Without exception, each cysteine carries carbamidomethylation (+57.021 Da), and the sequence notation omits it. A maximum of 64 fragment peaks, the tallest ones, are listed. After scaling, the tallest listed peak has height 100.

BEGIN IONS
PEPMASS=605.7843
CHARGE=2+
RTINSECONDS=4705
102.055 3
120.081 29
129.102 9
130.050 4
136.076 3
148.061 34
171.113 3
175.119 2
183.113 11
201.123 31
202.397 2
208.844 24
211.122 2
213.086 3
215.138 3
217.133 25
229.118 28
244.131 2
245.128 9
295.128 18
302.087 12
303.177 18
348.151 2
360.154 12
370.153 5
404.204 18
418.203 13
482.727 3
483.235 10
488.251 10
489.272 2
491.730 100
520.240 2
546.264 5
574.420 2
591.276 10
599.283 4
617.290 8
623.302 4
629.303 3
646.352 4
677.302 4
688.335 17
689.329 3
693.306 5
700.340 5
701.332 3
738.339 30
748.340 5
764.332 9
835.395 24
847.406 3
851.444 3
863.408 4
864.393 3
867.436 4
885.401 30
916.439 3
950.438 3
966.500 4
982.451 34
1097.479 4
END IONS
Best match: IDPFDKEAFE
Conf.: 0.99
Other candidates: none
Error: -1.1 ppm | Explained intensity: 64% | Source protein: Cytochrome ubiquinol oxidase subunit I (BSQ49_11275, A0A3Q8CAI1) | Species: Liquorilactobacillus hordei
Peak labels: 148.061 y1, 295.128 y2, 623.302 y5, 738.339 y6, 885.401 y7, 982.451 y8, 491.730 y8++, 1097.479 y9, 229.118 b2, 916.439 b8, 130.050 y1-H2O, 348.151 y3-H2O, 482.727 y8-H2O++, 201.123 a2, 213.086 internal DP, 217.133 internal PF-CO, 244.131 internal DK, 245.128 internal PF, 360.154 internal DPF, 488.251 internal PFDK, 520.240 internal FDKE, 617.290 internal PFDKE, 688.335 internal PFDKEA, 102.055 Imm-E, 120.081 Imm-F

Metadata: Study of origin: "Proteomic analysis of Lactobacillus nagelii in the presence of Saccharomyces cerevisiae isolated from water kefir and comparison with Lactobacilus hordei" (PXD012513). Cultures TCA-precipitated, acetone washed, urea lysis with glass-bead disruption, DTT reduction, chloroacetamide alkylation, trypsin digestion, C18 desalting; nanoLC C18 120 min gradient on Q Exactive HF, data-dependent HCD, label-free. Sample details: organism: Liquorilactobacillus hordei; strain: TMW 1.1822; material: whole culture cells; treatment: none (single culture); time: 10 hour; medium: water kefir medium. Proteins were cut into peptides with trypsin. Spectra were recorded on Q Exactive HF using HCD fragmentation.